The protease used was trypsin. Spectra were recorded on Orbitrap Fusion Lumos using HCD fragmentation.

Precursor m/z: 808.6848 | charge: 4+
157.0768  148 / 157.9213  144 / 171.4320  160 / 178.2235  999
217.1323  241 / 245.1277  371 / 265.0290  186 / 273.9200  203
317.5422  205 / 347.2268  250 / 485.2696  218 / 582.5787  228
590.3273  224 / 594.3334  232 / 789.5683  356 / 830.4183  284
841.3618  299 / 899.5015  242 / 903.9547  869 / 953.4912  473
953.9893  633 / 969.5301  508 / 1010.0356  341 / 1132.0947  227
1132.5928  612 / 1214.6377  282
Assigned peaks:
347.2268	y3 +ISK
830.4183	y16 2+
903.9547	y17 2+ +F
953.4912	y18 2+ +V
1010.0356	y19 2+ +I
1132.0947	y21 2+ +PF
969.5301	b10
485.2696	b10 2+
953.9893	y18 2+ iso1
Suggested sequence: KVSLELGGNAPFIVFDDADLDKAVEGAIISK [uncertain, 60%]; anything else [uncertain, 40%]
Observed mass: 3230.710 Da